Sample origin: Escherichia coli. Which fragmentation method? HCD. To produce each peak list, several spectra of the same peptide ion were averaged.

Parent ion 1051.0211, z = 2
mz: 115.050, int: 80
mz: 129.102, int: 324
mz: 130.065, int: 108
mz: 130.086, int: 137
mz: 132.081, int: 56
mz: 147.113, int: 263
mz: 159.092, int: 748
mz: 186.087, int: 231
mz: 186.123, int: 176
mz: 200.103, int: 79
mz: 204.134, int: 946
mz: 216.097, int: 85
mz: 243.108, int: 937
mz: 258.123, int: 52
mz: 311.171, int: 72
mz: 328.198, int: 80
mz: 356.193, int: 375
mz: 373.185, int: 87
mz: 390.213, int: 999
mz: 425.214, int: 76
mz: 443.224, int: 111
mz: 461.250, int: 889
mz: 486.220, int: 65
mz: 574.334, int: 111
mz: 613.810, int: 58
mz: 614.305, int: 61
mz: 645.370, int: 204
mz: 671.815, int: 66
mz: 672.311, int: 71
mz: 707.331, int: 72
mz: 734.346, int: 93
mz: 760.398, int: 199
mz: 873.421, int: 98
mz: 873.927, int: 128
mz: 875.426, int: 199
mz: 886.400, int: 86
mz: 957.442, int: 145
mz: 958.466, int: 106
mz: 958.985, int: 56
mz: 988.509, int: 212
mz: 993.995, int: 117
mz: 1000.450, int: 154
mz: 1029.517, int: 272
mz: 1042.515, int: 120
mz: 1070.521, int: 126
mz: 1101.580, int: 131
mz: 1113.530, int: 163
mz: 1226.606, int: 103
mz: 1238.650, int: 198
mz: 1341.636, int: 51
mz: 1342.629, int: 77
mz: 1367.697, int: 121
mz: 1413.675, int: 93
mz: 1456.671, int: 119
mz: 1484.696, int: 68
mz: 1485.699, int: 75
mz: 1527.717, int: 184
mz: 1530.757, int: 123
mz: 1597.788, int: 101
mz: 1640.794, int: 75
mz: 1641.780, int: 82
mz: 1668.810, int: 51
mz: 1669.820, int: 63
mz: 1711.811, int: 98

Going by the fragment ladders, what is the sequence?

Given a precursor m/z of 1051.0211 and a charge of 2+, the neutral mass equals 2100.028 Da.

y ladder from the C-terminus, baseline water + proton = 19.018:
y1 147.113: +128.095 = K
y2 204.134: +57.021 = G
y3 390.213: +186.079 = W
y4 461.250: +71.037 = A
y5 574.334: +113.084 = L/I
y6 645.370: +71.036 = A
y7 760.398: +115.028 = D
y8 875.426: +115.028 = D
y9 988.509: +113.083 = L/I
y11 1238.650: +250.141 = a gap consistent with H + L/I
y12 1367.697: +129.047 = E
y13 1530.757: +163.060 = Y
Taking the last y ion from MH+ leaves 570.28 = unidentified residues

b series, reading in from the N-terminus, initial value a proton (1.007):
b? 115.050: +114.043 = possibly N, or G + G
b? 186.087: +71.037 = A
b? 243.108: +57.021 = G
b? 356.193: +113.085 = L/I
b? 443.224: +87.031 = S
b? 734.346: +291.122 = a gap consistent with Q + Y
b? 1000.450: +266.104 = a gap consistent with E + H
b? 1113.530: +113.080 = L/I
b? 1226.606: +113.076 = L/I
b? 1341.636: +115.030 = D
b? 1456.671: +115.035 = D
b? 1527.717: +71.046 = A
b? 1640.794: +113.077 = L/I

From b 443.224, y 1530.757 and the neutral mass: 128.06 = Q
From b 1000.450, y 1238.650 and the neutral mass: 137.06 = H

These steps get as far as [114.043]AGLSQYEHLLDDALAWGK, leaving the gaps open. Any L could be I.

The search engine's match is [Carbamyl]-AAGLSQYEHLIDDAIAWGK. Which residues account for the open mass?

[Carbamyl]-A weighs 114.043, for the gap of 114.043.
Whole peptide: calculated 2100.028 Da, measured 2100.028.

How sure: very strong, 99%
What each peak is:
y1: 147.113
y2: 204.134
y3: 390.213
y4: 461.250
y5: 574.334
y6: 645.370
y7: 760.398
y8: 875.426
y9: 988.509
y11: 1238.650
y12: 1367.697
y13: 1530.757
y15++: 873.421
y18++: 993.995
b1: 115.050
b2: 186.087
b3: 243.108
b4: 356.193
b5: 443.224
b7: 734.346
b9: 1000.450
b10: 1113.530
b11: 1226.606
b11++: 613.810
b12: 1341.636
b13: 1456.671
b14: 1527.717
b15: 1640.794
y1-H2O: 129.102
y1-NH3: 130.086
y2-H2O: 186.123
y3-NH3: 373.185
y14-NH3: 1641.780
b5-H2O: 425.214
a4: 328.198
prec-NH3++: 1042.515
internal-SQ: 216.097
internal-AW: 258.123
immonium W: 159.092
b11++ iso1: 614.305
y15++ iso1: 873.927
b12 iso1: 1342.629